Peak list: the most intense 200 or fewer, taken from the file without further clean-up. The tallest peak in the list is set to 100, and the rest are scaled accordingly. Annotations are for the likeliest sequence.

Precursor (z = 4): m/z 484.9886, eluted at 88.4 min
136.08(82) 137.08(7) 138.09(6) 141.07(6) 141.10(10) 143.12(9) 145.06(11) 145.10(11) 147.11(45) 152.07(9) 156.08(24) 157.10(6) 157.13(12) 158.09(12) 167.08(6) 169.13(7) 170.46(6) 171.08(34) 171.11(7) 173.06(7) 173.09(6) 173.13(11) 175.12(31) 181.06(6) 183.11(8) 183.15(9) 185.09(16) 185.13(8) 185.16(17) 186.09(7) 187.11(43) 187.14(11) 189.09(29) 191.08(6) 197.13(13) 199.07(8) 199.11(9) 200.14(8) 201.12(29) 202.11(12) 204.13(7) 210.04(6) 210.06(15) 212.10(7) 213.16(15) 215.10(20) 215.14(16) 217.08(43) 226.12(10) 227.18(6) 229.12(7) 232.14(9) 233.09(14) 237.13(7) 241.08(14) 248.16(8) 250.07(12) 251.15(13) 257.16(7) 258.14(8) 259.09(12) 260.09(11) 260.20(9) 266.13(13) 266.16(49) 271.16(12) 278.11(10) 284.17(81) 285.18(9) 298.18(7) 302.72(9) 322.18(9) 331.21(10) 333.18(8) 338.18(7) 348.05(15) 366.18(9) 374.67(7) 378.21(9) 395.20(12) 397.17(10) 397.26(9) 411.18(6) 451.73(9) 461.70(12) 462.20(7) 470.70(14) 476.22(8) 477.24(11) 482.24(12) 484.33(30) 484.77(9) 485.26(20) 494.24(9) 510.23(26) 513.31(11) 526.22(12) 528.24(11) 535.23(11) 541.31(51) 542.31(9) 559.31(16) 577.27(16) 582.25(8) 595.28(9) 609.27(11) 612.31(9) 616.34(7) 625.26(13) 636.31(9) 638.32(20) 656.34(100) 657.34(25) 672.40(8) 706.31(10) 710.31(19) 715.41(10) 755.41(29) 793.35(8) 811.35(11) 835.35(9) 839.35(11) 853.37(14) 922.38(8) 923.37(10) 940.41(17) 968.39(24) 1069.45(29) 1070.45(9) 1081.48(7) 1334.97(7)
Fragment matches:
  147.11 y1
  189.09 a2
  199.07 b2-H2O
  217.08 b2
  258.14 int(GSI)
  260.09 int(DGS)
  266.16 y2-H2O
  271.16 y5++
  284.17 y2
  285.18 y2 iso1
  333.18 y9+++
  338.18 int(SIH)
  366.18 int(EVH)
  378.21 y7++
  395.20 int(GSIH)
  397.17 b7-H2O++
  397.26 y3
  461.70 b8-H2O++
  470.70 b8++
  494.24 int(EVHQ)
  526.22 b9-H2O++
  535.23 b9++
  541.31 y5
  542.31 y5 iso1
  582.25 b5
  638.32 y6-H2O
  656.34 y6
  657.34 y6 iso1
  710.31 b6
  755.41 y7
  793.35 b7-H2O
  811.35 b7
  922.38 b8-H2O
  923.37 b8-NH3
  940.41 b8
  1069.45 b9
Proposed peptide: TDEVHQTEELVDGSIHK 99%
Mods: none
Formula: C81H129N23O32
Monoisotopic mass: 1935.9174 Da
Mass error: +4.1 ppm
Share of listed intensity explained: 39%
Cleavages seen: 12 of 16
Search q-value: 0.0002
Taxon: Caenorhabditis elegans
Neutral mass: 1935.925 Da
Order taken from the database: T1-D2, E3-H5, G13-S14

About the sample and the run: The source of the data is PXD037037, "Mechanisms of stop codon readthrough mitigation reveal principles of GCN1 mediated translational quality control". Species listed for the study: Caenorhabditis elegans and Homo sapiens. The protease here was trypsin. Tandem mass spectra were obtained on Q Exactive HF by means of HCD fragmentation.